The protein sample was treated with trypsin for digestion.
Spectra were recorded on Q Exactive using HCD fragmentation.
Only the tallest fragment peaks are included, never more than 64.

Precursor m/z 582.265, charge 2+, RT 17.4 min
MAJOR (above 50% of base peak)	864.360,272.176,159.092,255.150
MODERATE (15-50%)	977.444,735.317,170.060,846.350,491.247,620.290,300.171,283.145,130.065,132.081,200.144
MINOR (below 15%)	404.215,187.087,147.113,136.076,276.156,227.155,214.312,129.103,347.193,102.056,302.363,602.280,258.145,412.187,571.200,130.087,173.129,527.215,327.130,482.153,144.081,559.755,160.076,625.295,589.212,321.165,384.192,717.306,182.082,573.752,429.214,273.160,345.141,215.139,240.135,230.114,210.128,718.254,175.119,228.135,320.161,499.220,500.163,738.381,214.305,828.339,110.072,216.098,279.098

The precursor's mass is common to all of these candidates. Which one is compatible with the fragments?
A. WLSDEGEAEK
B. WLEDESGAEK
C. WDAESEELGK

Answer: B (WLEDESGAEK). How many b and y ions match? 6 for A, 11 for B and 3 for C.

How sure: almost certain, 99%
Marked peaks: 102.06 [imm(E)] | 129.10 [y1-H2O] | 130.09 [y1-NH3] | 147.11 [y1] | 159.09 [imm(W)] | 216.10 [int(SGA)] | 258.15 [y2-H2O] | 272.18 [a2] | 276.16 [y2] | 300.17 [b2] | 345.14 [int(ESGA)] | 347.19 [y3] | 404.22 [y4] | 429.21 [b3] | 491.25 [y5] | 573.75 [prec-NH3(2+)] | 602.28 [y6-H2O] | 620.29 [y6] | 717.31 [y7-H2O] | 735.32 [y7] | 846.35 [y8-H2O] | 864.36 [y8] | 977.44 [y9]